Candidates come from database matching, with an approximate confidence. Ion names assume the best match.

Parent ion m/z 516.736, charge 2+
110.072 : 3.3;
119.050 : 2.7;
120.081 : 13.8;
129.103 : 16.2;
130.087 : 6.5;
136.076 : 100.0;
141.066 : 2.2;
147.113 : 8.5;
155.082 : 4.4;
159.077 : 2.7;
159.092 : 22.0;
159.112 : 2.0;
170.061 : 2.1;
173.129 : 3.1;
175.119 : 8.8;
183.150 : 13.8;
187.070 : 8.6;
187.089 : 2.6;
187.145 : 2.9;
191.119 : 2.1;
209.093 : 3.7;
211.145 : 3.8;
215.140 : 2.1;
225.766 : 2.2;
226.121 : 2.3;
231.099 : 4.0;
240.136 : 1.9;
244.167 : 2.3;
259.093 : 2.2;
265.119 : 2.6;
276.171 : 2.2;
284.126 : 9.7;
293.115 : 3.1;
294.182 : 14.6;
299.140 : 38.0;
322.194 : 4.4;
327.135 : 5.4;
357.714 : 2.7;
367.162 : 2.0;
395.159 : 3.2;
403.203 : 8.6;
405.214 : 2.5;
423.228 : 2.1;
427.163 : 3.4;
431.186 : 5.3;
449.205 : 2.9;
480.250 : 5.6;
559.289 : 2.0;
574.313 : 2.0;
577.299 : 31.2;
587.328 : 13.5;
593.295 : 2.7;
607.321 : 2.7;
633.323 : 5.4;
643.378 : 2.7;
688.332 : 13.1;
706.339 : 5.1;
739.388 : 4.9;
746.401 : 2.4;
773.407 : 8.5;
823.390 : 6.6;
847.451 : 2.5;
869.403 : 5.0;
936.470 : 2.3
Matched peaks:
120.081,Imm-F
129.103,y1-H2O
130.087,y1-NH3
136.076,Imm-Y
147.113,y1
155.082,internal PG
159.077,internal GE-CO
187.070,internal GE
265.119,internal YE-CO
276.171,y2-H2O
284.126,internal EPG
293.115,internal YE
294.182,y2
299.140,a2
327.135,b2
405.214,y3-H2O
423.228,y3
480.250,y4
559.289,y5-H2O
577.299,y5
688.332,y6-H2O
706.339,y6
869.403,y7
Best match: YYEPGEFK (confident)
Molecular formula: C50H65N9O15
Intensity explained: 63%
Cleavages seen: 7 of 7
Protein match: Large ribosomal subunit protein uL10c (LOC123097821, A0A3B6JK17)

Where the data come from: Organism(s): Triticum aestivum. Recorded for this sample: material: protoplasts; genotype: transient expression of TaSGT1-GFP; treatment: bait TaSGT1-GFP; time: 16 h after transfection; extract: immunoprecipitation eluate. Protein digestion was performed with trypsin. Peptide fragmentation: HCD.